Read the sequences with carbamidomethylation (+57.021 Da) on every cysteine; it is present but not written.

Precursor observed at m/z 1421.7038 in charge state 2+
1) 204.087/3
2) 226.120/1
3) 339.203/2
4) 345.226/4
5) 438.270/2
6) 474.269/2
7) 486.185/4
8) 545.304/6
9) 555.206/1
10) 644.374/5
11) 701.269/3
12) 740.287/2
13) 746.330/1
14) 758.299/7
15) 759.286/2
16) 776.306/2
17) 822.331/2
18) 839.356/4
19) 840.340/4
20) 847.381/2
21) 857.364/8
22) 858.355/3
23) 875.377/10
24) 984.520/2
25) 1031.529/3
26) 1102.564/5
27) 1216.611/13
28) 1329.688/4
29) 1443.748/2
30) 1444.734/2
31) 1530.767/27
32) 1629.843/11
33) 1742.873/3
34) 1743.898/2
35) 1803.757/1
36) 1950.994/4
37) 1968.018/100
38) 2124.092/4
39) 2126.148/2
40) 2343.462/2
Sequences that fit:
* EGTDTSQGVPQLVSNINACQVVAEAVR: almost certain
Molecular formula: C117H196N36O44S
Matched intensity: 89%
Bond coverage: 14 of 26
Taxon: Danio rerio
Observed mass: 2841.393 Da
Order not shown by the fragments: E1-Q7, P10-L12, C19-V21, A25-R27
Assigned peaks: {"226.120": "int. PQ", "339.203": "int. PQL", "345.226": "y3+", "438.270": "int. VPQL", "474.269": "y4+", "486.185": "b5-H2O+", "545.304": "y5+", "644.374": "y6+", "701.269": "b7-H2O+", "758.299": "b8-H2O+", "759.286": "b8-NH3+", "776.306": "b8+", "847.381": "a9+", "857.364": "b9-H2O+", "858.355": "b9-NH3+", "875.377": "b9+", "984.520": "y18++", "1031.529": "y9+", "1102.564": "y10+", "1216.611": "y11+", "1329.688": "y12+", "1443.748": "y13+", "1530.767": "y14+", "1629.843": "y15+", "1950.994": "y18-NH3+", "1968.018": "y18+", "2124.092": "y20+"}

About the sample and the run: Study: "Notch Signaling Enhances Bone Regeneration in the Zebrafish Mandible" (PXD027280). In terms of species, the sample is from Danio rerio. Sample conditions: material: regenerating mandible tissue. The peptides result from digestion with trypsin. Instrument | Q Exactive HF. Fragments with a clear isotope pattern were recalculated as singly charged ions.